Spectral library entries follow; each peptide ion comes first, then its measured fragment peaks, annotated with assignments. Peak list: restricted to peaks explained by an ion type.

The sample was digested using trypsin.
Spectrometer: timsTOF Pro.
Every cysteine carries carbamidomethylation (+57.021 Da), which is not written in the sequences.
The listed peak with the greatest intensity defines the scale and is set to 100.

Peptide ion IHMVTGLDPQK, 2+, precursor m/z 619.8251
• 275.171 / 10 "y2"
• 372.220 / 100 "y3"
• 382.193 / 18 "b3"
• 383.189 / 42 "int(GLDP)"
• 454.227 / 9 "int(LDPQ)"
• 481.260 / 15 "b4"
• 487.247 / 17 "y4"
• 563.285 / 42 "y10^2"
• 582.300 / 14 "b5"
• 600.327 / 10 "y5"
• 639.321 / 17 "b6"
• 657.350 / 13 "y6"
• 758.391 / 44 "y7"
• 849.427 / 11 "b8-H2O"
• 964.486 / 9 "b9"
• 988.506 / 33 "y9"
Chance of being right: 0.99

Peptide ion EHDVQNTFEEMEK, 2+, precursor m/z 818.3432
• 267.107 / 19 "b2"
• 364.120 / 19 "b3-H2O"
• 382.131 / 33 "b3"
• 407.194 / 7 "y3"
• 463.193 / 10 "b4-H2O"
• 481.197 / 30 "b4"
• 536.229 / 15 "y4"
• 591.250 / 10 "b5-H2O"
• 665.267 / 6 "y5"
• 753.826 / 7 "y12^2"
• 754.323 / 9 "y12^2+i"
• 806.332 / 13 "b7-H2O"
• 809.338 / 91 "precursor-H2O^2"
• 809.837 / 100 "precursor-NH3^2"
• 913.391 / 7 "y7"
• 1027.450 / 9 "y8"
• 1137.496 / 7 "y9-H2O"
• 1155.500 / 21 "y9"
• 1229.490 / 5 "b10"
• 1352.559 / 6 "y11-NH3"
• 1369.581 / 9 "y11"
Chance of being right: 0.99

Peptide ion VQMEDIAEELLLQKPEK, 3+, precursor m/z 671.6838
• 211.103 / 8 "b2-NH3"
• 340.256 / 14 "int(LLL)"
• 371.721 / 17 "y6^2"
• 373.204 / 27 "y3"
• 376.115 / 42 "int(MED)"
• 389.142 / 8 "int(QME)"
• 429.196 / 8 "int(EDIA)"
• 443.210 / 23 "int(IAEE)"
• 489.193 / 15 "int(MEDI)"
• 501.295 / 23 "y4"
• 552.293 / 9 "y14^3"
• 603.244 / 10 "b5"
• 611.348 / 9 "y5-H2O"
• 629.352 / 42 "y5"
• 638.663 / 14 "y16^3"
• 649.359 / 35 "y11^2"
• 742.434 / 95 "y6"
• 787.362 / 7 "b7"
• 818.938 / 9 "y14-H2O^2"
• 855.523 / 34 "y7"
• 893.458 / 100 "y15^2"
• 948.992 / 14 "y16-NH3^2"
• 968.611 / 20 "y8"
• 1045.450 / 8 "b9"
• 1097.641 / 29 "y9"
• 1297.740 / 14 "y11"
Chance of being right: 0.99

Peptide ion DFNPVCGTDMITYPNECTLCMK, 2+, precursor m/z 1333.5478
• 278.150 / 10 "y2"
• 471.201 / 6 "int(NPVC)"
• 551.263 / 8 "y4"
• 652.305 / 6 "y5"
• 733.287 / 9 "b6"
• 790.311 / 16 "b7"
• 812.346 / 7 "y6"
• 941.387 / 4 "y7"
• 1006.376 / 5 "b9"
• 1137.438 / 5 "b10"
• 1152.471 / 100 "y9"
• 1250.508 / 19 "b11"
• 1315.545 / 11 "y10"
• 1325.032 / 13 "precursor-NH3^2"
• 1416.588 / 8 "y11"
• 1497.625 / 3 "b13-NH3"
• 1514.637 / 2 "b13"
• 1529.673 / 6 "y12"
• 1530.678 / 7 "y12+i"
Chance of being right: 0.99

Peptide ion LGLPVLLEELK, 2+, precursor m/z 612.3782
• 284.195 / 16 "b3"
• 310.210 / 3 "int(LPV)"
• 356.215 / 15 "int(LLE)"
• 372.172 / 6 "int(LEE)"
• 470.782 / 46 "y8^2"
• 480.316 / 10 "b5"
• 500.261 / 6 "y4-H2O"
• 518.274 / 8 "y4"
• 552.331 / 10 "int(PVLLE)"
• 593.394 / 6 "b6"
• 631.362 / 33 "y5"
• 744.440 / 100 "y6"
• 825.501 / 8 "y7-H2O"
• 835.523 / 9 "b8"
• 843.511 / 52 "y7"
• 940.559 / 93 "y8"
• 946.572 / 3 "b9-H2O"
• 1053.662 / 4 "y9"
• 1110.671 / 7 "y10"
Chance of being right: 0.99